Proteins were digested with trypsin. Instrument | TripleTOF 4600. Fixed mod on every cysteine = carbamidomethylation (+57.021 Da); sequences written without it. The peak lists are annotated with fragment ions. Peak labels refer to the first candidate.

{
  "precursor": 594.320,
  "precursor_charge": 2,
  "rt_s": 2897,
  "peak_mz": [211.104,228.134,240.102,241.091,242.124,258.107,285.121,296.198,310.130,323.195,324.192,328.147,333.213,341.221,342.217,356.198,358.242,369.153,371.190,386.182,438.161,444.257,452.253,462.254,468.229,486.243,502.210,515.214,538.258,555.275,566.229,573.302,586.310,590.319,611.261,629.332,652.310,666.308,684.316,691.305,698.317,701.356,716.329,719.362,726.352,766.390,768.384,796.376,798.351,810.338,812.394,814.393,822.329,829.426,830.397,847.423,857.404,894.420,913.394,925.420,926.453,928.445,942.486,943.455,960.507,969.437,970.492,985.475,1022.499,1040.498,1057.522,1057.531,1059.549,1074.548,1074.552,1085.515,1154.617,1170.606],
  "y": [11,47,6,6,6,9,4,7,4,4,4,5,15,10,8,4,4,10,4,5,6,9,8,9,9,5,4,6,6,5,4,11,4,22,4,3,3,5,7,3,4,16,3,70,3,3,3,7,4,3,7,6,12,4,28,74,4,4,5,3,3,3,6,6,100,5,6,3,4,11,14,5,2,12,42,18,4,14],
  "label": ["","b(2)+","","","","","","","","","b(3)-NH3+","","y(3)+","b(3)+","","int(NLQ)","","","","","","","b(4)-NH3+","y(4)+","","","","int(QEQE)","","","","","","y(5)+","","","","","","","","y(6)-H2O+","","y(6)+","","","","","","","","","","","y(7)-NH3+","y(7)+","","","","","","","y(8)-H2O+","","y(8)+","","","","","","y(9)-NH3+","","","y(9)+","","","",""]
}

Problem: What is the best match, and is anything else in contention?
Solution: INLQEQESVK [99%]

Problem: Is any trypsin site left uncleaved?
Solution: None were missed.

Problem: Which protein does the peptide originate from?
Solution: ATP synthase subunit d, mitochondrial (atp5pd.L, Q6IRP7), residues 90 to 99.

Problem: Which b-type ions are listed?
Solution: b2 and b3.